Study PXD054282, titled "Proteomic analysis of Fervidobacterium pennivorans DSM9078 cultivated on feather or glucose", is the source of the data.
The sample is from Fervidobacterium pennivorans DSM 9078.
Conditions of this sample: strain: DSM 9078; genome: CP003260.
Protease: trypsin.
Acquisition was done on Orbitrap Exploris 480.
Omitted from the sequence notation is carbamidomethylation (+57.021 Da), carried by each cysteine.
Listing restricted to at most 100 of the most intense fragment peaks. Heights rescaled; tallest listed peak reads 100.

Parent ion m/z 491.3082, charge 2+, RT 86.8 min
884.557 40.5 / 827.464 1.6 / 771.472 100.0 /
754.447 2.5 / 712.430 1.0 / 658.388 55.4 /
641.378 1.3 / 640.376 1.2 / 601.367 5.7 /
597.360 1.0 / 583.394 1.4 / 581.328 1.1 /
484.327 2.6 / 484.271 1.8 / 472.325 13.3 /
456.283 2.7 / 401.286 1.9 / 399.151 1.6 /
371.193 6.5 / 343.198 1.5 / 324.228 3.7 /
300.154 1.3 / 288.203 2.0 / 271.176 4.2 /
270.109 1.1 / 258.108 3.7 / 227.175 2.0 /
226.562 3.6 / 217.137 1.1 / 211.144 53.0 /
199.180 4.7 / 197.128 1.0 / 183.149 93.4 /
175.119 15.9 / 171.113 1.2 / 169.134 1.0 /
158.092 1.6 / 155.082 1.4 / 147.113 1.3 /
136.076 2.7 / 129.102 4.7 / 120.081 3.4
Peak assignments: {"y1-NH3+": 158.092, "int(LG)": 171.113, "y1+": 175.119, "a2+": 183.149, "int(LL-CO)": 199.180, "b2+": 211.144, "int(LL)": 227.175, "int(GEA)": 258.108, "y2-NH3+": 271.176, "y2+": 288.203, "int(LGE)": 300.154, "b3+": 324.228, "int(LGEA)": 371.193, "y3+": 401.286, "y4+": 472.325, "b6+": 581.328, "y5+": 601.367, "y6-H2O+": 640.376, "y6+": 658.388, "y7-NH3+": 754.447, "y7+": 771.472, "y8+": 884.557}
Ranked matches:
* PLLGEAIIR (very high, 99%)
Theoretical neutral mass: 980.6019 Da | Intensity explained: 92% | Cleavages seen: 8 of 8 | From protein: Ribose-phosphate pyrophosphokinase (prs, H9UBV1) | Specificity: one end was not made by the enzyme | Order not shown by the fragments: none